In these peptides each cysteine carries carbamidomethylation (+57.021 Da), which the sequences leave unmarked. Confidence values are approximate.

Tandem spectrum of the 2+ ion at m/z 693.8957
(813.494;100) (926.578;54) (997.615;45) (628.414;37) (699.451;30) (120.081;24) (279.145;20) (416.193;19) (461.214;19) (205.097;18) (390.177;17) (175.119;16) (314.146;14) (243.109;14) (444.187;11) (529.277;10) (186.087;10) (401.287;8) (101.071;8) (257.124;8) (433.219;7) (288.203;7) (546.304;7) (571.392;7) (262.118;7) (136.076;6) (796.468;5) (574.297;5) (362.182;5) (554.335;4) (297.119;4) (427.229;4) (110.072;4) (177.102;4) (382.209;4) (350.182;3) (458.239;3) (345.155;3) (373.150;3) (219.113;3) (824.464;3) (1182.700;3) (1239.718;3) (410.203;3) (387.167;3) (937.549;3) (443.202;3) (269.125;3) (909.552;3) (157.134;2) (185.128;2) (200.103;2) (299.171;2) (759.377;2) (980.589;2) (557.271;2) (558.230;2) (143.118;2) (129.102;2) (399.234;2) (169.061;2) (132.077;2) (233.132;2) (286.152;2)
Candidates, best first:
- FGGQAINAGGIIIR	almost certain
Molecular formula: C62H103N19O17 | Share of listed intensity explained: 82% | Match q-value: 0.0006 | Protein's organism: Cupriavidus necator | Observed mass: 1385.777 Da | Termini: one end was not made by the enzyme | Residues whose order the peaks leave open: G10-I11
Assignments:
101.071: Q immonium
120.081: F immonium
157.134: AI-CO internal
175.119: y1
177.102: a2
185.128: AI internal
186.087: GQ internal
200.103: QA internal
205.097: b2
243.109: GGQ internal
257.124: GQA internal
262.118: b3
288.203: y2
299.171: AIN internal
314.146: GGQA internal
362.182: a4
373.150: b4-NH3
390.177: b4
401.287: y3
427.229: QAIN internal
433.219: a5
443.202: b5-H2O
444.187: b5-NH3
461.214: b5
546.304: a6
557.271: b6-NH3
571.392: y5
574.297: b6
628.414: y6
699.451: y7
759.377: b8
796.468: y8-NH3
813.494: y8
909.552: y9-NH3
926.578: y9
980.589: y10-NH3
997.615: y10
1182.700: y12
1239.718: y13

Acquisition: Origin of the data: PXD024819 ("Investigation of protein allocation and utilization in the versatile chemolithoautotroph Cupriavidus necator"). Sample: Cupriavidus necator H16. Sample conditions: strain: H16 (DSM 428); genome: GCA_000009285.2; material: whole cells; setting: chemostat steady state; medium: minimal medium, ammonium limitation (fructose carbon source); dilution rate: 0.20 per hour. The protease used was trypsin. Instrument: Q Exactive HF; fragmentation: HCD.